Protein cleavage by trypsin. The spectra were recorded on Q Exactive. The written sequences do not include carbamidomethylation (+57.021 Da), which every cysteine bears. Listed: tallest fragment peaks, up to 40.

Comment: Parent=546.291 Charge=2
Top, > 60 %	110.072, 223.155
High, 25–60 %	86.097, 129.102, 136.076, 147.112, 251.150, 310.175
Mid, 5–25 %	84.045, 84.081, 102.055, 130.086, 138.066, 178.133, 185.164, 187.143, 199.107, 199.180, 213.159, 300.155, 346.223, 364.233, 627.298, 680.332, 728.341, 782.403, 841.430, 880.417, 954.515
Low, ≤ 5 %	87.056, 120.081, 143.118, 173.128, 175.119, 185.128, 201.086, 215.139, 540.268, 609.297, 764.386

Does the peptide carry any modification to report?
Negative.

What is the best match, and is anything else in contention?
HLITSTEYK (99%)

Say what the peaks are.
E-H2O immonium	84.045
K-NH3 immonium	84.081
L/I immonium	86.097
E immonium	102.055
H immonium	110.072
y(1)-H2O	129.102
y(1)-NH3	130.086
Y immonium	136.076
y(1)	147.112
int IT-CO	187.143
int IT	215.139
a(2)	223.155
b(2)	251.150
y(2)	310.175
b(3)-H2O	346.223
b(3)	364.233
y(4)	540.268
y(5)	627.298
y(6)	728.341
b(7)-H2O	764.386
b(7)	782.403
y(7)	841.430
y(8)	954.515